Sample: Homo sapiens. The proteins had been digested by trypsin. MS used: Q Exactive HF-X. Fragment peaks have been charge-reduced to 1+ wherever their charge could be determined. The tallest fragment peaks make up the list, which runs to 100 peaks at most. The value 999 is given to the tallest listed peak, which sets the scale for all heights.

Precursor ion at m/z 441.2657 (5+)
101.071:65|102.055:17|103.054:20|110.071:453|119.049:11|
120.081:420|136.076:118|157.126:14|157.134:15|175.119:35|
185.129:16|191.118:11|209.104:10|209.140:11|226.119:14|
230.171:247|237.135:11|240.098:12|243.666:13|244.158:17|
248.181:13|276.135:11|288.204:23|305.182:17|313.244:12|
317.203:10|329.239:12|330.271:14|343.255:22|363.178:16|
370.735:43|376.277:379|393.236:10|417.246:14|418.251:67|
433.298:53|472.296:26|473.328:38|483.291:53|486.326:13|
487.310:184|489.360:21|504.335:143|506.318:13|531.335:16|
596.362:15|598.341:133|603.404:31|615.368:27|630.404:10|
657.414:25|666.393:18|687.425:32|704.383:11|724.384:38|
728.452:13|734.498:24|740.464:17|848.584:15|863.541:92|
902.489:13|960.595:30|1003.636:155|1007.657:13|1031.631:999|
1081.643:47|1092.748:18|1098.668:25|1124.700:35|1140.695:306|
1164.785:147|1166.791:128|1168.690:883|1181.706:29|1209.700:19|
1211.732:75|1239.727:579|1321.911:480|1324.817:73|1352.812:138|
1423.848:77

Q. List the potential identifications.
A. [TMT6plex]-FK[TMT6plex]EPAHALAFQQK[TMT6plex] (confidence 0.99)

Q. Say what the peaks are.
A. 101.071: immonium Q | 102.055: immonium E | 110.071: immonium H | 120.081: immonium F | 157.134: AL-CO internal | 185.129: AL internal | 209.104: AH internal | 230.171: cleaved tag | 244.158: y2-NH3^2 | 276.135: FQ internal | 376.277: y1 | 486.326: y2-H2O | 487.310: y2-NH3 | 504.335: y2 | 615.368: y3-NH3 | 734.498: b2 | 863.541: b3 | 960.595: b4 | 1003.636: a5 | 1031.631: b5 | 1140.695: a6 | 1168.690: b6 | 1211.732: a7 | 1239.727: b7 | 1324.817: a8 | 1352.812: b8 | 1423.848: b9

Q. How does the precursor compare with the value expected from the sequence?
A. Calculation gives m/z 441.2659, hence an error of -0.4 ppm.

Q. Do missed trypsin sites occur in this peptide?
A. Uncut after K2; total 1.

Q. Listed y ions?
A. y1 and y2.